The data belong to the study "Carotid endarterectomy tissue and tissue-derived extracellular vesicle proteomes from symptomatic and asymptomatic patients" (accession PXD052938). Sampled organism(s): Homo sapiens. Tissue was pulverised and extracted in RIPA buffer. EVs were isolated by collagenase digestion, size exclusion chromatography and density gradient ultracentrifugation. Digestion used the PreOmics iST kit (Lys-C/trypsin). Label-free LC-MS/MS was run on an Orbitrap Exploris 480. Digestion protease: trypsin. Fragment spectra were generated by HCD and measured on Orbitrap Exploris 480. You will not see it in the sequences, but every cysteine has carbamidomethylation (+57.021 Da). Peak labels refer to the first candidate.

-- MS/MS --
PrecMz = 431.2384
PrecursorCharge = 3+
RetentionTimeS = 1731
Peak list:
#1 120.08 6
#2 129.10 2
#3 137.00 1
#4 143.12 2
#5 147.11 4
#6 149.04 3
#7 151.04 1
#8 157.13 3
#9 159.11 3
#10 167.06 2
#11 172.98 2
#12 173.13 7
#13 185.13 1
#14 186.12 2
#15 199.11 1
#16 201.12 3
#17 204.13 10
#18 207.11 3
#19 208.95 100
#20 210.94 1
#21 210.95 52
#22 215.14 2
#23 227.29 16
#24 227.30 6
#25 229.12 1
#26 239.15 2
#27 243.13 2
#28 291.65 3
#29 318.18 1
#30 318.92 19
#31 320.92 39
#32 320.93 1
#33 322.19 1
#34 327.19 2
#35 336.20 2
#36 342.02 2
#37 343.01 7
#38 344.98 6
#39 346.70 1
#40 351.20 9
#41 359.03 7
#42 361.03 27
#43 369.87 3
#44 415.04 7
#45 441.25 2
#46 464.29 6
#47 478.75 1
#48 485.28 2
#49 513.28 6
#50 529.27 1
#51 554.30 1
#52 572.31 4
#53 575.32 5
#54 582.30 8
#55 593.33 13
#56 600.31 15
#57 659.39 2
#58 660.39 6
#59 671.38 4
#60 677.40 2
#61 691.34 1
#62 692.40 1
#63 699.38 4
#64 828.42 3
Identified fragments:
147.11 y1
204.13 y2
351.20 y3
464.29 y4
593.33 y5
692.40 y6
346.70 y6^2
513.28 b5
600.31 b6
699.38 b7
828.42 b8
129.10 y1-18
186.12 y2-18
575.32 y5-18
239.15 b2-17
120.08 b2-17^2
582.30 b6-18
291.65 b6-18^2
485.28 a5
572.31 a6
671.38 a7
318.18 int LFG
Likeliest peptide: VRAGESVELFGK
Posterior probability: 99%
Modifications: none
Molecular formula: C57H94N16O18
Calculated monoisotopic mass: 1290.6932 Da
Matched intensity: 24%
Bonds covered: 7 of 11
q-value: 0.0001
Protein match: Myosin light chain kinase, smooth muscle (MYLK, Q15746)
Residues: 1249-1260
Taxon: Homo sapiens
Precursor neutral mass: 1290.693 Da